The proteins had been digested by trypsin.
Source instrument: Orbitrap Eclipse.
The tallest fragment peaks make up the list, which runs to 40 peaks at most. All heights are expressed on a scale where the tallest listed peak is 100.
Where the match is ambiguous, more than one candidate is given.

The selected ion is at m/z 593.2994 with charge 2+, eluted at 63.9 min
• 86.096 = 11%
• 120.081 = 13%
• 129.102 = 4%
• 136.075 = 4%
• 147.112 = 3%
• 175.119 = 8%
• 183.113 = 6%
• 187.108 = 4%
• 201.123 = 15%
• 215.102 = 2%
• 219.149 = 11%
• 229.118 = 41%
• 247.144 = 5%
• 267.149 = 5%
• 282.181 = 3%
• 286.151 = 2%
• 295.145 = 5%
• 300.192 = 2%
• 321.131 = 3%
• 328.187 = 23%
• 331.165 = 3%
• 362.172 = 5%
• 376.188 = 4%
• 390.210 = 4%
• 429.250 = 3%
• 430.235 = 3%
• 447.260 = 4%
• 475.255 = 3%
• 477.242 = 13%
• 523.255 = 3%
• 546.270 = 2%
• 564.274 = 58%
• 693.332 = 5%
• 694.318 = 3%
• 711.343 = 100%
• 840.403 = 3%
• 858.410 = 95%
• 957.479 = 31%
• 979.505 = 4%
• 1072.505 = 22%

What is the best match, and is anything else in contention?
IDVFFSSSQR
Estimated confidence: almost certain

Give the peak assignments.
175.119 [y1], 390.210 [y3], 477.242 [y4], 564.274 [y5], 711.343 [y6], 858.410 [y7], 957.479 [y8], 1072.505 [y9], 229.118 [b2], 328.187 [b3], 475.255 [b4], 286.151 [y2-NH3], 693.332 [y6-H2O], 694.318 [y6-NH3], 840.403 [y7-H2O], 201.123 [a2], 300.192 [a3], 447.260 [a4], 187.108 [internal DV-CO], 215.102 [internal DV], 219.149 [internal VF-CO], 247.144 [internal VF], 267.149 [internal FF-CO], 295.145 [internal FF], 362.172 [internal DVF], 86.096 [imm. L/I], 120.081 [imm. F]

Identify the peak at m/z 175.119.
The ion y1 gives the peak at m/z 175.119; it corresponds to the last residue (R), charge 1+.